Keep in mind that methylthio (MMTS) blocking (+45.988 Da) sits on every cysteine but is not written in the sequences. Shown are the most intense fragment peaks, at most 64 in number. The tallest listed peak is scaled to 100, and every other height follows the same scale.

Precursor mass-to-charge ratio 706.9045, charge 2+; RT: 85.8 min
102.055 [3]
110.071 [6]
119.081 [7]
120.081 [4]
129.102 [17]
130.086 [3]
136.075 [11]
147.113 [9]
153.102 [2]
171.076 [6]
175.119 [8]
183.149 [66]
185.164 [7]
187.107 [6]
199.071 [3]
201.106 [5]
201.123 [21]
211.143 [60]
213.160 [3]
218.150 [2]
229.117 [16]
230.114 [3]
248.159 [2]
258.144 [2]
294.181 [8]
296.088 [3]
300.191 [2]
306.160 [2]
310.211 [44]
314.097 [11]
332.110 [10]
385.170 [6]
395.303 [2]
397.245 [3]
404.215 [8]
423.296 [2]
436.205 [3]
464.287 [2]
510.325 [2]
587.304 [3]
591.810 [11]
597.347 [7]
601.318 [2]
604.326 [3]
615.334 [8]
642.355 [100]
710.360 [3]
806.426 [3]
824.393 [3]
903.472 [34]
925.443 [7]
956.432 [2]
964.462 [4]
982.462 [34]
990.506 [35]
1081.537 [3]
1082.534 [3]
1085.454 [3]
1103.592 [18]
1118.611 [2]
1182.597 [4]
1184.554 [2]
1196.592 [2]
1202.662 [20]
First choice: PIVISPTTTVGEAK (prob. 99%)
Chemical formula: C63H109N15O21
Monoisotopic mass: 1411.7922 Da
Error: +1.6 ppm
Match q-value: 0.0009
Observed mass: 1411.794 Da
Cleavage: one end was not made by the enzyme
Assigned peaks:
imm. E 102.055
y1-H2O 129.102
y1-NH3 130.086
y1 147.113
a2 183.149
int. IV-CO 185.164
y2-NH3 201.123
b2 211.143
int. IV 213.160
y2 218.150
int. TVG 258.144
int. VIS 300.191
b3 310.211
a4 395.303
int. VISP 397.245
y4 404.215
b4 423.296
b5 510.325
y6-NH3 587.304
y6 604.326
y8 806.426
y9 903.472
y10 990.506
y11 1103.592
y12 1202.662

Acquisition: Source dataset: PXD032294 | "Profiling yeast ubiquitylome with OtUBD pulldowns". The sample derives from Saccharomyces cerevisiae. Sample details: material: whole cell lysate, affinity pulldown eluate; medium: YPD; time: mid-exponential phase. The proteins had been digested by trypsin. Spectra were acquired on Q Exactive.